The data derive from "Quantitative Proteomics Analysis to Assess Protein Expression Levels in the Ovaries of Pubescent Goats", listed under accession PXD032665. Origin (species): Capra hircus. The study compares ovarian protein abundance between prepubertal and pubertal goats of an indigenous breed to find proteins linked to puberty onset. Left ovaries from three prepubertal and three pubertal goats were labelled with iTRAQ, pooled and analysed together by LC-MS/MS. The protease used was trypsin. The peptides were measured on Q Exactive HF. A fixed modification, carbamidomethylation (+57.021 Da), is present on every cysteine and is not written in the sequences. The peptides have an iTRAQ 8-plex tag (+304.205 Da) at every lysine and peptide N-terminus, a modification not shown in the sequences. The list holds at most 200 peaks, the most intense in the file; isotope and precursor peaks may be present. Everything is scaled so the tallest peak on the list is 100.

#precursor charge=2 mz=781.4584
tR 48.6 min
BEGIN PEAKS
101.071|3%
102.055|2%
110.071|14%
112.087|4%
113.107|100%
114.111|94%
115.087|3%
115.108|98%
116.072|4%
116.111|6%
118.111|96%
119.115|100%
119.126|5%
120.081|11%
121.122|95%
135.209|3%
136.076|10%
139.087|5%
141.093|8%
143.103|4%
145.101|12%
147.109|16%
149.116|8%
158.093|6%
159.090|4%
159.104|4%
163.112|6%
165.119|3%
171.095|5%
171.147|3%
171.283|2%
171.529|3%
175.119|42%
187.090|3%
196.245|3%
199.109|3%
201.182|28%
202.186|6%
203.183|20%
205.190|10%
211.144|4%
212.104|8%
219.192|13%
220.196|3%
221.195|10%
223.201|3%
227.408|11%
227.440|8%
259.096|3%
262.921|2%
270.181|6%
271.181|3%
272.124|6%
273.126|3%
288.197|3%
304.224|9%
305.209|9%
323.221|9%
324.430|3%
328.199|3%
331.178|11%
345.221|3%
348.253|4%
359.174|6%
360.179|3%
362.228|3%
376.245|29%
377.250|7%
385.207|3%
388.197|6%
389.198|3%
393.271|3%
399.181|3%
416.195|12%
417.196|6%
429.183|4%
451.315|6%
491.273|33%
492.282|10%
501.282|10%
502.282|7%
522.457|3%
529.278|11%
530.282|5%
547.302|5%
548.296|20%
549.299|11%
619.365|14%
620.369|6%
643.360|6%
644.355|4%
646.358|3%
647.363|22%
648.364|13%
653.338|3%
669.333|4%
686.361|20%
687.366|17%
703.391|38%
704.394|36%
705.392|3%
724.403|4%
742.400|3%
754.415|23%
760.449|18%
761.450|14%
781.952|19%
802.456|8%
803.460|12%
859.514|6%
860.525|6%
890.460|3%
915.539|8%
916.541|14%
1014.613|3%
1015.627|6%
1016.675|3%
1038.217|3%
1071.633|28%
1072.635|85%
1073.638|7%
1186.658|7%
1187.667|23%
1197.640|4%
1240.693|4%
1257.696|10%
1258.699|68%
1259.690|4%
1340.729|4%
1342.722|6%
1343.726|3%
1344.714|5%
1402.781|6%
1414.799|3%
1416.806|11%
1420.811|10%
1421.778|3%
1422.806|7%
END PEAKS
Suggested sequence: ADGVLVPGGFGIR (prob. 0.90)
Modifications: only the fixed ones
Formula: C64[13C]7H116N19[15N]O19
Theoretical neutral mass: 1560.8931 Da
Backbone bonds with an ion: 9 of 12
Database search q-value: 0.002
Source protein: CTP synthase (CTPS2, A0A452DPH7)
Protein positions: 364-376
Stretches of unproven order: P7-F10
Assigned peaks:
112.087 imm(R-NH3)
113.107 reporter
114.111 reporter
115.108 reporter
116.111 reporter
118.111 reporter
119.115 reporter
121.122 reporter
158.093 y1-NH3
175.119 y1
212.104 PGG internal
270.181 GVL internal
271.181 y2-NH3
272.124 DGV internal
273.126 DGV internal 13C
288.197 y2
328.199 y3-NH3
345.221 y3
348.253 a1
359.174 PGGF internal
360.179 PGGF internal 13C
376.245 b1
377.250 b1 13C
385.207 DGVL internal
416.195 PGGFG internal
417.196 PGGFG internal 13C
491.273 b2
529.278 PGGFGI internal
530.282 PGGFGI internal 13C
548.296 b3
549.299 b3 13C
647.363 b4
648.364 b4 13C
686.361 y7-NH3
687.366 y7-NH3 13C
703.391 y7
760.449 b5
761.450 b5 13C
802.456 y8
859.514 b6
915.539 y9
1014.613 y10
1071.633 y11
1186.658 y12